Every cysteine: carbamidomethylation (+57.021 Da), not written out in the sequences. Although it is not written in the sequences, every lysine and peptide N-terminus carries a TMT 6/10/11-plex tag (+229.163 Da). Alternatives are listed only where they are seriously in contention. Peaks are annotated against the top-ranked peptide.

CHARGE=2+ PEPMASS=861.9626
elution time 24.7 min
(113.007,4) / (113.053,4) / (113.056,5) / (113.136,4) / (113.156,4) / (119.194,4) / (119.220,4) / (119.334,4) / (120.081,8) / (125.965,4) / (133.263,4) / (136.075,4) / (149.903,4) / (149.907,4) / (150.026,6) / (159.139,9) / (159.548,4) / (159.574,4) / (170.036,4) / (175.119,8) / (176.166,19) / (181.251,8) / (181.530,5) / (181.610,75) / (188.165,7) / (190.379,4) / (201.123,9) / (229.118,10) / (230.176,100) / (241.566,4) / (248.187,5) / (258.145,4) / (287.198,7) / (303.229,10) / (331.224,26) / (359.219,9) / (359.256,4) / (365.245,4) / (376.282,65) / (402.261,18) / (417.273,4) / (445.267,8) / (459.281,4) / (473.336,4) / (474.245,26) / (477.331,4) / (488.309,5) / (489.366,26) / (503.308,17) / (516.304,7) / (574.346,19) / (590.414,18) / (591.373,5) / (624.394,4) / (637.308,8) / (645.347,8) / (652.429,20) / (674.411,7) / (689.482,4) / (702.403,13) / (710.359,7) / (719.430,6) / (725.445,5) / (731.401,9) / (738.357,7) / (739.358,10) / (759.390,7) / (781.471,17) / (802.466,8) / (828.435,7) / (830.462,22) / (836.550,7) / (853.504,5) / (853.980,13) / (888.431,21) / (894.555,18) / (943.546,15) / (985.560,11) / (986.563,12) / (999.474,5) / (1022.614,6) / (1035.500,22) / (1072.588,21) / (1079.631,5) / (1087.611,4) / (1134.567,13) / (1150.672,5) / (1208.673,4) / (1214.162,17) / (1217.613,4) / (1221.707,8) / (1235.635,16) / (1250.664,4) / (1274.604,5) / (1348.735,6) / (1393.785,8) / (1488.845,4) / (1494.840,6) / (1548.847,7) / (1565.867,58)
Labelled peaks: 376.28 -> y1, 477.33 -> y2, 624.39 -> y3, 725.45 -> y4, 985.56 -> y6, 359.22 -> b1, 474.25 -> b2, 637.31 -> b3, 738.36 -> b4, 359.26 -> y1-NH3, 331.22 -> a1, 710.36 -> a4, 120.08 -> immonium F, 136.08 -> immonium Y, 986.56 -> y6 13C
Candidates:
- EDYTPYTFTK [confident]
Mods: only the fixed ones
Molecular formula: C75[13C]8H121N13[15N]2O24
Calculated monoisotopic mass: 1721.8918 Da
Mass error: +10.9 ppm
Source protein: Elongation factor P-like protein (yeiP, P0A6P0)
Position in protein: 88-97
Neutral mass: 1721.911 Da
Stretches of unproven order: P5-Y6

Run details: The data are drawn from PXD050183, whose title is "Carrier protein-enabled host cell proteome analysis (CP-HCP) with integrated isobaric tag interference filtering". Sample organism: Escherichia coli. DH5-alpha E. coli grown in LB, lysed, trypsin-digested, TMT-labelled and multiplexed with varying carrier proteome and BSA; analysed on Orbitrap Fusion by data-dependent MS2 or SPS-MS3 with real-time search. Sample details: strain: DH5-alpha; material: cell lysate digest; medium: LB broth. Digestion: trypsin. Acquisition: HCD on Orbitrap Fusion.